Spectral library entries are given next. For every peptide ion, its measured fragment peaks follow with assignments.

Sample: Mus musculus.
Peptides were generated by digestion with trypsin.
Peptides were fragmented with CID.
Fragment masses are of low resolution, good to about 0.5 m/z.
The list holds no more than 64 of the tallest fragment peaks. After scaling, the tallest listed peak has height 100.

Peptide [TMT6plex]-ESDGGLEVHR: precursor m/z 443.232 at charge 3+
(175.06,16) y1, (206.14,7) y3++, (243.13,4), (261.80,28), (270.80,10) y4++
(294.20,4) y2-H2O, (300.65,6), (309.49,9), (312.19,26) y2, (313.39,8)
(327.32,21) y5++, (338.25,8) b5++, (346.55,4), (355.80,11) y6++, (359.10,5) b1
(376.15,10), (377.06,4), (384.41,85) y7++, (390.37,18), (391.48,7)
(394.45,12), (395.20,7), (403.03,5), (407.96,10), (408.62,8)
(410.31,9), (411.30,62) y3, (412.35,8) y3 isotope, (413.35,23), (416.86,11)
(417.87,5), (419.88,7), (421.32,13), (424.26,6), (425.08,18)
(425.97,5), (427.10,12), (428.14,10), (432.10,5), (433.19,8)
(434.38,37), (437.31,95) parent-H2O+++, (438.78,5), (459.18,6) b7++, (485.29,8) y9++
(522.39,8), (540.18,85) y4, (541.23,16) y4 isotope, (561.09,41) b3, (562.14,6) b3 isotope
(577.16,23) b9++, (578.05,9), (584.71,4), (585.36,21), (586.53,32)
(618.20,10) b4, (642.13,4), (653.13,4), (657.17,5), (674.26,6)
(675.24,100) b5, (676.32,12) b5 isotope, (788.36,36) b6, (917.28,14) b7
Probability correct: 99%

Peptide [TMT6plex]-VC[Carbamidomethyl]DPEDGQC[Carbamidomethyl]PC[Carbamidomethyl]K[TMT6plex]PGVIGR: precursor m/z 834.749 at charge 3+
(329.26,2) b1, (478.35,1), (489.12,1), (532.49,2), (598.15,5) y6
(599.17,1) y6 isotope, (604.11,44) b3, (605.12,11) b3 isotope, (606.02,2), (606.98,8) y9++
(686.93,4) y10++, (770.84,2), (779.18,37) y12++, (779.95,35), (781.06,1)
(804.43,5), (829.07,5), (941.18,5), (942.19,1), (944.05,1)
(945.19,19) b6, (946.23,9) b6 isotope, (947.28,2), (950.24,100) y15++, (951.83,2)
(952.85,4) b12++, (953.50,4), (998.47,1), (1079.55,4) b15++, (1087.84,7) y17++
(1130.28,1), (1135.98,2), (1136.67,3), (1137.34,1), (1164.21,2)
(1164.91,2), (1165.82,1), (1172.87,8), (1174.01,10), (1175.09,5)
(1212.43,3) y9, (1213.42,2) y9 isotope
Probability correct: 99%